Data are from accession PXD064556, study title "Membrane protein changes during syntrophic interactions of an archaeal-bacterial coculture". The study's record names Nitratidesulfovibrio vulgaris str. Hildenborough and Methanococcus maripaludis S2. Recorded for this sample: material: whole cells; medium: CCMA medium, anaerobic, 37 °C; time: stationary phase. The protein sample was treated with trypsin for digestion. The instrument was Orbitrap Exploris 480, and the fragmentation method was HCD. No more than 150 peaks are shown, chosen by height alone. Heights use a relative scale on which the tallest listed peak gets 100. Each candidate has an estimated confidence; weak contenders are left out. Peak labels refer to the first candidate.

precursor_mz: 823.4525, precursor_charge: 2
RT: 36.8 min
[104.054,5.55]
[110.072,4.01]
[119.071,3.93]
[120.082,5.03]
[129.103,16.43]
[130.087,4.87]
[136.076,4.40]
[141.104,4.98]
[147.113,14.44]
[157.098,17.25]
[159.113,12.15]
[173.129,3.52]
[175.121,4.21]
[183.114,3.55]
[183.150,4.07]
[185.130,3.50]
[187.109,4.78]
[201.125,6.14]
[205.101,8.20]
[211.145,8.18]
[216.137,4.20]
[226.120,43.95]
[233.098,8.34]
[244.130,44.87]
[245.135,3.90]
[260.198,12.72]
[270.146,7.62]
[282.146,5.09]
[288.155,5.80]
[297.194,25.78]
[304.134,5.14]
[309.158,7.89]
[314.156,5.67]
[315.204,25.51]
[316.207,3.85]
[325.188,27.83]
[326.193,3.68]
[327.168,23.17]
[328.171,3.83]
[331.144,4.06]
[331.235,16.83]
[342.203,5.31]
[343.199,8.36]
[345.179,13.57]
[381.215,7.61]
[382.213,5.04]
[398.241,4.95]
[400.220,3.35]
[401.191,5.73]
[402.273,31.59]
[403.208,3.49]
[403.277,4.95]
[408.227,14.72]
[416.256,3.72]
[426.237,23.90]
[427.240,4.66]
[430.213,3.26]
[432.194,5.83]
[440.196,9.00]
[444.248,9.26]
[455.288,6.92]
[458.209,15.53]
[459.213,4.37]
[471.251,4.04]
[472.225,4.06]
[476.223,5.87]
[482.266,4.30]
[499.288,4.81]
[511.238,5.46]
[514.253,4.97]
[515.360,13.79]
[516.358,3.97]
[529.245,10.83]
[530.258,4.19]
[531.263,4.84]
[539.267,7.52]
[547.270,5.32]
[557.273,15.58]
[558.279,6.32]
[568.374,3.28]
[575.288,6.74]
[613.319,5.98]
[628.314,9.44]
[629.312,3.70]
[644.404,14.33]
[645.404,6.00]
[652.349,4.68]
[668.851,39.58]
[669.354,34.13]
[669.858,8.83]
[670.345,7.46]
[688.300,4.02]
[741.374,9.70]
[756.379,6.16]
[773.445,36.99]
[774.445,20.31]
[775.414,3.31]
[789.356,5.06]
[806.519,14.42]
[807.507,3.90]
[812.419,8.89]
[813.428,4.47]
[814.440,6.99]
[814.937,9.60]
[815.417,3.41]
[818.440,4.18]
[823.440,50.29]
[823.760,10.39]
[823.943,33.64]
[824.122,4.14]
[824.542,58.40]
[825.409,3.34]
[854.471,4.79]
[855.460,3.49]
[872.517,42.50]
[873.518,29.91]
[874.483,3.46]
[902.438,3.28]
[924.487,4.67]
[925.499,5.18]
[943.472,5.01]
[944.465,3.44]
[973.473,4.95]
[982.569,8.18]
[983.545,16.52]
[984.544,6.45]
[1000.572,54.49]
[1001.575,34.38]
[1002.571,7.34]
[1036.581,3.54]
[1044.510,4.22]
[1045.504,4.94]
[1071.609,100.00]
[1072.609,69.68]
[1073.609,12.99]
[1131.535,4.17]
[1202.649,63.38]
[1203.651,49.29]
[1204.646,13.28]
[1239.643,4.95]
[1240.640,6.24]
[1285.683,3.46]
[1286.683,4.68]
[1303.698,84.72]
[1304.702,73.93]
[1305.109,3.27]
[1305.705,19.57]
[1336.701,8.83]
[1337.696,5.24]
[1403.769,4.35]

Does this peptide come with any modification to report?
No.

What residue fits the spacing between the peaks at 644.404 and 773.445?
Gap 129.041: glutamate (E), residue mass 129.043.

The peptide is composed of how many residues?
16 amino acid residues.

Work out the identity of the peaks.
y1+ +K: 147.113
y2+ +L: 260.198
y3+ +A: 331.235
y4+ +A: 402.273
y5+ +I: 515.360
y6+ +E: 644.404
y7+ +E: 773.445
y8+ +V: 872.517
y9+ +Q: 1000.572
y10+ +A: 1071.609
y11+ +M: 1202.649
y12+ +T: 1303.698
y12++: 652.349
b2+ +VG: 157.098
b3+ +S: 244.130
b4+ +V: 343.199
b5+ +T: 444.248
b6+ +M: 575.288
b11+: 1131.535
y1-NH3+: 130.087
y9-H2O+: 982.569
y9-NH3+: 983.545
y12-H2O+: 1285.683
b3-H2O+: 226.120
b4-H2O+: 325.188
b5-H2O+: 426.237
b6-H2O+: 557.273
b7-H2O+: 628.314
b8-H2O+: 756.379
a2+: 129.103
a3+: 216.137
a4+: 315.204
precursor-H2O++: 814.440
precursor-NH3++: 814.937
int. SV-CO: 159.113
int. VT-CO: 173.129
int. VT-H2O: 183.114
int. IA: 185.130
int. SV: 187.109
int. VT: 201.125
int. TM-CO: 205.101
int. TM: 233.098
int. SVT-H2O: 270.146
int. SVT: 288.155
int. TMA: 304.134
int. MAQ: 331.144
int. GSVT: 345.179
int. MAQV: 430.213
int. TMAQ: 432.194
imm(M): 104.054
b3+ iso1: 245.135
a4+ iso1: 316.207
b4-H2O+ iso1: 326.193
y4+ iso1: 403.277
b5-H2O+ iso1: 427.240
b6-H2O+ iso1: 558.279
b7-H2O+ iso1: 629.312
y6+ iso1: 645.404
y7+ iso1: 774.445
y8+ iso1: 873.518
y9-NH3+ iso1: 984.544
y9+ iso1: 1001.575
y9+ iso2: 1002.571
y10+ iso1: 1072.609
y10+ iso2: 1073.609
y11+ iso1: 1203.651
y11+ iso2: 1204.646
y12-H2O+ iso1: 1286.683
y12+ iso1: 1304.702
y12+ iso2: 1305.705

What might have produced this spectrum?
VGSVTMAQVEEIAALK (secure, 99%)
Probable second peptide in the scan: LPVPPAFVVTSEAYR (2+), giving y1+ 175.121, b2+ 211.145, y7+ 825.409, y8+ 924.487, y11+ 1239.643, y12+ 1336.701